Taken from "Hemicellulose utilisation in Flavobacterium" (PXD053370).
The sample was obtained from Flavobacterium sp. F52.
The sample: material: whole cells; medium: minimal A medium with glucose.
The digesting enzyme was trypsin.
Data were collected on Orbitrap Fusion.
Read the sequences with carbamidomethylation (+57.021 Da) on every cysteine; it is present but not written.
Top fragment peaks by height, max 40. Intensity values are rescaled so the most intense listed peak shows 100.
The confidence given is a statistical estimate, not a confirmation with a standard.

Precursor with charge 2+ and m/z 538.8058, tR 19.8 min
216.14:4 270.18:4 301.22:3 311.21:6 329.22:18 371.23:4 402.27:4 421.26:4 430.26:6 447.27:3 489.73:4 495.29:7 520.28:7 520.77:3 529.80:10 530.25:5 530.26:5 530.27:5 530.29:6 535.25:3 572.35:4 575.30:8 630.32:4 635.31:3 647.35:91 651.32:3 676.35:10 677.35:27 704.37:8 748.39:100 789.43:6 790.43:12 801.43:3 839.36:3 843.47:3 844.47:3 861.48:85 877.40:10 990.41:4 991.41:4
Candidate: SKITPEFVR, 0.99
Mods: none
Elemental formula: C49H81N13O14
Calculated monoisotopic mass: 1075.6026 Da
Intensity explained: 70%
Bonds covered: 5 of 8
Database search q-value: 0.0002
Protein: Phosphomethylpyrimidine synthase (thiC, A0A444VU92)
Residues: 180-188
Labelled peaks: {"y(3)": 421.26, "y(5)": 647.35, "y(6)": 748.39, "y(7)": 861.48, "y(8)++": 495.29, "b(2)": 216.14, "b(3)": 329.22, "b(4)": 430.26, "y(5)-NH3": 630.32, "y(7)-H2O": 843.47, "b(3)-H2O": 311.21, "a(3)": 301.22, "a(4)": 402.27, "parent-H2O++": 529.80, "parent-NH3++": 530.29, "y(7)-H2O M+1": 844.47}